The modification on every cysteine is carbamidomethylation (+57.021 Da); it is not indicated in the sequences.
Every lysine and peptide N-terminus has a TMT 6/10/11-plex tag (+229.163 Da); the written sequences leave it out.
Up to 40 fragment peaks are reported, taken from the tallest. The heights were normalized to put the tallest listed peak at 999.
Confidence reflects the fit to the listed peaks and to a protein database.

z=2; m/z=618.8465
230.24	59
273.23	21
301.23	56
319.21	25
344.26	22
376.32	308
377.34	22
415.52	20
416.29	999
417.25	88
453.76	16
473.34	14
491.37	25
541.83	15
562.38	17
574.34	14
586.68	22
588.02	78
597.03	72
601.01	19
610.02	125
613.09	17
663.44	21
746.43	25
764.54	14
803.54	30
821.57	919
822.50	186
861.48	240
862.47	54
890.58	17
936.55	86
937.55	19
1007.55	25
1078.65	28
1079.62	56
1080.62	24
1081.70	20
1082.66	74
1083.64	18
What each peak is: a1 = 273.23; b1 = 301.23; y1 = 376.32; y1 iso1 = 377.34; b2 = 416.29; b2 iso1 = 417.25; y2 = 491.37; y3 = 562.38; b4 = 574.34; precursor-H2O++ = 610.02; y4 = 663.44; y6-H2O = 803.54; y6 = 821.57; y6 iso1 = 822.50; b7 = 861.48; b7 iso1 = 862.47; y7 = 936.55; y7 iso1 = 937.55
Potential peptides:
1. AN[Deamidated]GTTADK (prob. 99%)
Chemical formula: C46[13C]8H91N11[15N]2O19
Mass error: +1.7 ppm
Intensity explained: 83%
Backbone bonds with an ion: 6 of 7
Species: Staphylococcus aureus
Observed mass: 1235.678 Da

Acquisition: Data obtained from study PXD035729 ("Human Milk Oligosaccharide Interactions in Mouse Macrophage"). The sample material stems from Mus musculus. Conditions of this sample: strain: RAW 264.7; material: macrophage cells; extract: streptavidin enrichment of probe-crosslinked proteins. The digest was prepared with trypsin. Precursor fragmentation: CID. The fragment scans are low resolution (about ±0.5 m/z).